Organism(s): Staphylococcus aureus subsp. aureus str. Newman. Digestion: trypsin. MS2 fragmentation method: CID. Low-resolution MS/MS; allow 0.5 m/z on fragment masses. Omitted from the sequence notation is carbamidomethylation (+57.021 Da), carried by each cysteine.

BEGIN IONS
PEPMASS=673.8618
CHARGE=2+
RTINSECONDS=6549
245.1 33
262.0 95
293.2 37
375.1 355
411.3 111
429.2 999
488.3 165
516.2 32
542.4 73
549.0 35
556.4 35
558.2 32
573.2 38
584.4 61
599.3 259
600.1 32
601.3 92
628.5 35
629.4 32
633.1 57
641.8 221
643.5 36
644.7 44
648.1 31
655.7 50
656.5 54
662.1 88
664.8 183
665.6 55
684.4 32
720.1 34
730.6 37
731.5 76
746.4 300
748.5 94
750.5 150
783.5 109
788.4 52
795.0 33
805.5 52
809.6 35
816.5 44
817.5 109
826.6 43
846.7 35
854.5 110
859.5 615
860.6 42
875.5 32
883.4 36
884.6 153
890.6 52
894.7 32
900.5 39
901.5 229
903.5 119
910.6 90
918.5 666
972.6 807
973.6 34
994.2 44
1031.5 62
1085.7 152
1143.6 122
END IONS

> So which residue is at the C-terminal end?
Lysine (K).

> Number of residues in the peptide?
It contains 13 residues.

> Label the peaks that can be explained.
429.2 [y5], 542.4 [y6 +L], 599.3 [y7 +G], 746.4 [y8 +M[Oxidation]], 859.5 [y9 +L], 972.6 [y10 +I], 1085.7 [y11 +I], 262.0 [b2 +M[Oxidation]N], 375.1 [b3 +I], 488.3 [b4 +I], 601.3 [b5 +L], 748.5 [b6 +M[Oxidation]], 805.5 [b7 +G], 918.5 [b8 +L], 1143.6 [b11 +PGA], 411.3 [y5-H2O], 245.1 [b2-NH3], 584.4 [b5-NH3], 788.4 [b7-NH3], 900.5 [b8-H2O], 901.5 [b8-NH3], 664.8 [prec-H2O++], 860.6 [y9 isotope], 973.6 [y10 isotope]

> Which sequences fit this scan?
M[Oxidation]NIILM[Oxidation]GLPGAGK, confident

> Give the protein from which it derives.
Adenylate kinase (adk, P65201), residues 1 to 13.

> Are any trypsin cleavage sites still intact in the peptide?
No missed cleavages.